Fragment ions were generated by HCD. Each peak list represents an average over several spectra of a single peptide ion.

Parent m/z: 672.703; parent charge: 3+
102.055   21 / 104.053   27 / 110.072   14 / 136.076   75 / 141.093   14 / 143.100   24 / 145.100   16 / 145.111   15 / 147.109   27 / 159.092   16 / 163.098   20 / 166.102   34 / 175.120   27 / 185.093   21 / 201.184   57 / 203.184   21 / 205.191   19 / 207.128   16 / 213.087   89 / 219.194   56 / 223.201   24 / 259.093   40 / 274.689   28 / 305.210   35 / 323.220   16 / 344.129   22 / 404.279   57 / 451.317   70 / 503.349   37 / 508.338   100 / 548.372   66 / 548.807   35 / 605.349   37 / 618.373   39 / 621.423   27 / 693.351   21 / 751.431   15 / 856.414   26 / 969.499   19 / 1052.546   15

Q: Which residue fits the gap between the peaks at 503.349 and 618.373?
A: Here the gap is 115.024, a match for asparagine (N) with deamidation with its residue mass of 115.027.

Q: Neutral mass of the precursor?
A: With 1.00728 as the proton mass, (m/z − 1.00728) × 3 = 2015.087 Da.

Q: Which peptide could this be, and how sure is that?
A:
1. (+304.21)-VVN(+0.98)FEGTPDMIGK(+304.21), 99%

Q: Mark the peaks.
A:
y1 451.317
y2 508.338
y3 621.423
b1 404.279
b2 503.349
b3 618.373
b7 1052.546
internal-PDM 344.129
imm(E) 102.055
imm(M) 104.053
whole tag 305.210

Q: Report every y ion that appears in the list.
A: y1, y2 and y3.

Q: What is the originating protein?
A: tRNA-2-methylthio-N(6)-dimethylallyladenosine synthase (miaB, P0AEI1), residues 409 to 421.